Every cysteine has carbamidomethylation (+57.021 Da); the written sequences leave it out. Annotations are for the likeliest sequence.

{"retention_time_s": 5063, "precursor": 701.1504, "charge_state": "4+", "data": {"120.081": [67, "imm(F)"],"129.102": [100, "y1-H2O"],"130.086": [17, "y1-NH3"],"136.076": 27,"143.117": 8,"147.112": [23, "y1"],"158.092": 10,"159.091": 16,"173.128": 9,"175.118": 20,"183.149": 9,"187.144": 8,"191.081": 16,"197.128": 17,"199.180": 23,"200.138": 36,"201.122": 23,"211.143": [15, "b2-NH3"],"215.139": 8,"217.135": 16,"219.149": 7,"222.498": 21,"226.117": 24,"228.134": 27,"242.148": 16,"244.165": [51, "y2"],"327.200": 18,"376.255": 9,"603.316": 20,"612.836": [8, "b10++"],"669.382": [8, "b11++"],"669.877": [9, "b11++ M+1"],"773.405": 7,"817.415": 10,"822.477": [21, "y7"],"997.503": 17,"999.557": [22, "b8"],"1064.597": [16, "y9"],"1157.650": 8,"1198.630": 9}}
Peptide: VKEERPLFPQILSSIELLQHSLPK [90%]
Chemical formula: C129H213N33O36 | Cleavages seen: 7 of 23 | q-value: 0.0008 | From protein: RAF proto-oncogene serine/threonine-protein kinase (Raf1, Q99N57) | Organism: Mus musculus | Observed mass: 2800.572 Da

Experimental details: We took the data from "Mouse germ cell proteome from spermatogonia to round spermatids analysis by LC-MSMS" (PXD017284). Origin (species): Mus musculus. Conditions of this sample: material: male germ cells; fraction: fraction 5. Proteolysis was carried out with trypsin. The fragmentation method was HCD, and the measurements were made on Q Exactive HF.